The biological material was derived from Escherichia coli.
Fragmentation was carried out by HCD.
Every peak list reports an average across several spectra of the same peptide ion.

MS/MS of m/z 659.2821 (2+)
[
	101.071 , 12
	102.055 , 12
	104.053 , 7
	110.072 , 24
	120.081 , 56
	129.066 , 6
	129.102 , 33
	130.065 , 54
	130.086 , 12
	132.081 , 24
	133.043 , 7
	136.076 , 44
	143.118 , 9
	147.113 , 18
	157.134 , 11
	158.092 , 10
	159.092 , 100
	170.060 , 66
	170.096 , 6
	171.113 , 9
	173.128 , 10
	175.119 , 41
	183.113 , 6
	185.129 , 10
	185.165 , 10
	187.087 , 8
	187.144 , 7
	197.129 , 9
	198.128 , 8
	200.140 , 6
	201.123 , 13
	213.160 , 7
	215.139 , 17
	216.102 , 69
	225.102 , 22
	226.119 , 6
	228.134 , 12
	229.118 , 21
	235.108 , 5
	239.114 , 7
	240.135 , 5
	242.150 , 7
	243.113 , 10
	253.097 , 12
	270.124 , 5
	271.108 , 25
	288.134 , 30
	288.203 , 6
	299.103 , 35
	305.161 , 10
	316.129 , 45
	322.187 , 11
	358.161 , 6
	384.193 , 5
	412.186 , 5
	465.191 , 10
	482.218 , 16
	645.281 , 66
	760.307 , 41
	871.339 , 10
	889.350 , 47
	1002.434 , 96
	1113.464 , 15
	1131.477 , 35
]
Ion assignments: 102.055 imm(E), 120.081 imm(F), 133.043 imm(C(cam)), 136.076 imm(Y), 158.092 y1-NH3, 159.092 imm(W), 175.119 y1, 288.134 a2, 305.161 y2-NH3, 316.129 b2, 322.187 y2, 358.161 int LED, 465.191 y3-NH3, 482.218 y3, 645.281 y4, 760.307 y5, 871.339 y6-H2O, 889.350 y6, 1002.434 y7, 1113.464 y8-H2O, 1131.477 y8
Rank 1: WELEDYC[+57.0215]FR (99%)
Mods: carbamidomethylation on C7
Formula: C60H80N14O18S
Bonds covered: 8 of 8
From protein: GTP pyrophosphokinase (relA, P0AG20)
Location: 196-204
Species: Escherichia coli